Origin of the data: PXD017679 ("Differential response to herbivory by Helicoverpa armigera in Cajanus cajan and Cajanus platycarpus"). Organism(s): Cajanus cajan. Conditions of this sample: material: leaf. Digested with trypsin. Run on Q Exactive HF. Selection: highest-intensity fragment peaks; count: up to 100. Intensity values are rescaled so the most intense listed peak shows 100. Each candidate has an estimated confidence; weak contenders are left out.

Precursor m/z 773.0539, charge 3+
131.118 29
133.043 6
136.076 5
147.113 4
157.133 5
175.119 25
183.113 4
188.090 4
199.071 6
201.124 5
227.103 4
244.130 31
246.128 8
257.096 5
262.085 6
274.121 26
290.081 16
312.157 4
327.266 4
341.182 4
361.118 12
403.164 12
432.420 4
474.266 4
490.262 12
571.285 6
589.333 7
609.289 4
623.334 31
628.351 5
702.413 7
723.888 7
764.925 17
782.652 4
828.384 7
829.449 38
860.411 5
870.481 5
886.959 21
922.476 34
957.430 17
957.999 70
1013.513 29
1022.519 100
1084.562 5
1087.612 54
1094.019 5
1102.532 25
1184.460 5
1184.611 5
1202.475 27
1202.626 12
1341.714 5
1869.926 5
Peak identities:
y1 +R 175.119
y4 +LSD 490.262
y5 +V 589.333
y6 +L 702.413
y10 1087.612
y11 +N[Deamidated] 1202.626
y14++ +AVR 764.925
y15++ +E 829.449
y16++ +D 886.959
y17++ +A 922.476
y18++ +A 957.999
y19++ +E 1022.519
y20++ +C[Carbamidomethyl] 1102.532
b2 +LC[Carbamidomethyl] 274.121
b3 +E 403.164
y12-NH3 1341.714
y19-H2O++ 1013.513
y20-NH3++ 1094.019
a2 246.128
internal LS-H2O 183.113
internal LS 201.124
internal C[Carbamidomethyl]E-CO 262.085
internal C[Carbamidomethyl]E 290.081
internal C[Carbamidomethyl]EA 361.118
immonium C(cam) 133.043
Match: LC[Carbamidomethyl]EAADEAVRN[Deamidated]GSQLLVLSDR (95%)
Modifications: carbamidomethylation on C2 and deamidation on N11
Chemical formula: C95H161N29O36S
Calculated mass: 2316.1380 Da
Precursor mass error: +0.8 ppm
Intensity explained: 69%
Source protein: glutamate synthase (ferredoxin) (KK1_032080, A0A151RUY7)
Residues: 690-710
Organism: Cajanus cajan
Residues whose order the peaks leave open: A8-R10, G12-L15, L18-D20